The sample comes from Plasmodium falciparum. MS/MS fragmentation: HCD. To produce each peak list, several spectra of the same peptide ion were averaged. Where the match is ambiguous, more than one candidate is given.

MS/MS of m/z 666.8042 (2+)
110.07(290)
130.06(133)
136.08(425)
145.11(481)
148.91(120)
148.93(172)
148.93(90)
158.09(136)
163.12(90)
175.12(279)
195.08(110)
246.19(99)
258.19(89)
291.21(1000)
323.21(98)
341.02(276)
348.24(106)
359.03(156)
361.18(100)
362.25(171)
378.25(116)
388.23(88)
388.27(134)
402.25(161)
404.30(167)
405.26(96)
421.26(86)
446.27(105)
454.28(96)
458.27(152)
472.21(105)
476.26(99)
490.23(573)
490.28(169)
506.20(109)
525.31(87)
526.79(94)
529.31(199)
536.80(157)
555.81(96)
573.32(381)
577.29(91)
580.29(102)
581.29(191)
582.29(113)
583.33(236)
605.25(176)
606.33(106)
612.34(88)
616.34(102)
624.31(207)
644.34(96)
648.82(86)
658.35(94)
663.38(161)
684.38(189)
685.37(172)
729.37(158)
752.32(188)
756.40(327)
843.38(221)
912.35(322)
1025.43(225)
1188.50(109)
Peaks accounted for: 175.12 y1; 361.18 y3; 490.23 y4; 605.25 y5; 752.32 y6; 912.35 y7; 1025.43 y8; 421.26 b2; 581.29 b3; 843.38 b5; 158.09 y1-NH3; 472.21 y4-H2O; 136.08 Imm-Y; 145.11 whole tag; 582.29 b3 isotope
Assignment: (itraq4)-YLC(cam)FDEADR
Confidence: 99%
Mods: an iTRAQ 4-plex tag on the N-terminus and carbamidomethylation on C3; Chemical formula: C55[13C]3H85N14[15N]O19S; Bonds covered: 7 of 8; Residues the ladder does not order: A7-D8